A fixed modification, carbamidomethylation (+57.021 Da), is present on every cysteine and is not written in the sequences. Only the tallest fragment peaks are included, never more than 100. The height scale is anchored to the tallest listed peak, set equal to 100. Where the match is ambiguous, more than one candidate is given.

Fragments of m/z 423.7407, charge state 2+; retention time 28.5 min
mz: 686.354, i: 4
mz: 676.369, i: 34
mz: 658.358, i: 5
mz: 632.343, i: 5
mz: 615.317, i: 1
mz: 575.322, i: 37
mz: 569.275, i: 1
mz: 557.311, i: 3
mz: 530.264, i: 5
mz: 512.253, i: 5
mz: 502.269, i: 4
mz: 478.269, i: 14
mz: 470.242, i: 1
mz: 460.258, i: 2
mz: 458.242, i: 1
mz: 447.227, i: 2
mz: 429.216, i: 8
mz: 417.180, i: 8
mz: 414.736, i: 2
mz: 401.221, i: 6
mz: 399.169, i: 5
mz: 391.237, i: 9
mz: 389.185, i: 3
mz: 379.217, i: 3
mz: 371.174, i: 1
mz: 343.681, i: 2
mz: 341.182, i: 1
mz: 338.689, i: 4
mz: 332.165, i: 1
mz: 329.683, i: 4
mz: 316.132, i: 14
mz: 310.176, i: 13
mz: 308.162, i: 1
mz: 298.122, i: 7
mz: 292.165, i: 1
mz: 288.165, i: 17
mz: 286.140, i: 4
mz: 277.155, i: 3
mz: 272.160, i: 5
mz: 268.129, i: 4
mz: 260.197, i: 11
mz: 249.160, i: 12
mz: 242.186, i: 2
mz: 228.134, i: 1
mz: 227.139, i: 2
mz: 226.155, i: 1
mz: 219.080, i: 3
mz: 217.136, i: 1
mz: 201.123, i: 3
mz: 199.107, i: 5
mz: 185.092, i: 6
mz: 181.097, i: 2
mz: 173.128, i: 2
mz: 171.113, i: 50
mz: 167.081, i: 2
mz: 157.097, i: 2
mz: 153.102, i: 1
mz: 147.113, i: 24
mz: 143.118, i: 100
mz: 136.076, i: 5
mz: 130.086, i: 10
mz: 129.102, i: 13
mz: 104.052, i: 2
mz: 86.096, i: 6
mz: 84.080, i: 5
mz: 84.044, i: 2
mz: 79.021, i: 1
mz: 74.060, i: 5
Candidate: AVTPSMLK (confident, 99%)
Chemical formula: C37H67N9O11S; Precursor mass error: -1.4 ppm; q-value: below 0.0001; Precursor neutral mass: 845.467 Da; Order taken from the database: A1-V2
Peak annotations:
- 147.113: y1
- 260.197: y2
- 391.237: y3
- 478.269: y4
- 575.322: y5
- 288.165: y5^2
- 676.369: y6
- 338.689: y6^2
- 171.113: b2
- 272.160: b3
- 129.102: y1-18
- 130.086: y1-17
- 242.186: y2-18
- 460.258: y4-18
- 557.311: y5-18
- 658.358: y6-18
- 329.683: y6-18^2
- 379.217: y7-18^2
- 153.102: b2-18
- 569.275: b6-18
- 143.118: a2
- 414.736: precursor-18^2
- 157.097: PS-28 internal
- 167.081: PS-18 internal
- 173.128: VT-28 internal
- 181.097: TP-18 internal
- 185.092: PS internal
- 199.107: TP internal
- 201.123: VT internal
- 219.080: SM internal
- 268.129: TPS-18 internal
- 286.140: TPS internal
- 298.122: PSM-18 internal
- 316.132: PSM internal
- 332.165: SML internal
- 417.180: TPSM internal
- 429.216: PSML internal
- 74.060: imm. T
- 84.080: imm. K-17
- 86.096: imm. L/I
- 104.052: imm. M

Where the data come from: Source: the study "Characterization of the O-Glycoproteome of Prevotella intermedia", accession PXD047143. Source organism: Prevotella intermedia ATCC 25611 = DSM 20706. Experimental condition: strain: ATCC 25611. The digesting enzyme was trypsin. The spectra were recorded on Orbitrap Fusion Lumos.